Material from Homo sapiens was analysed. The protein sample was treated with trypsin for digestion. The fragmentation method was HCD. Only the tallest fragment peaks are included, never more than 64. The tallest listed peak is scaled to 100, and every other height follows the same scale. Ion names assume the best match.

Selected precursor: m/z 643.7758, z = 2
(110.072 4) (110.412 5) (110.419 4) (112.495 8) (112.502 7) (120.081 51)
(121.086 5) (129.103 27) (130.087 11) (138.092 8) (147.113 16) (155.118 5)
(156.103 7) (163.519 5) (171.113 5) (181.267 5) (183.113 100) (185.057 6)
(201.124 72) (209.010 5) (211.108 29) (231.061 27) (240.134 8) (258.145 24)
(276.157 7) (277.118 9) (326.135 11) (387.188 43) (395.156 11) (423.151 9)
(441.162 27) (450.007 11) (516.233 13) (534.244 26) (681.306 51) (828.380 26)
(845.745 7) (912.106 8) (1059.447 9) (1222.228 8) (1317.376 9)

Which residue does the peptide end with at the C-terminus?
K = lysine.

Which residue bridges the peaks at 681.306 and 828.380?
Taking the difference yields 147.074, in agreement with phenylalanine (F), residue mass 147.068.

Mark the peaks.
  147.113 y1 +K
  276.157 y2 +E
  534.244 y4 +EQ(deam)
  681.306 y5 +F
  828.380 y6 +F
  129.103 y1-H2O
  130.087 y1-NH3
  258.145 y2-H2O
  387.188 y3-H2O
  516.233 y4-H2O
  211.108 b2-H2O
  326.135 b3-H2O
  441.162 b4-H2O
  201.124 a2
  231.061 internal DD
  277.118 internal FE
  120.081 immonium F
  121.086 immonium F iso1

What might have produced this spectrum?
EVDDFFEQ(deam)EK
Confidence: 99%
Other contenders: none in contention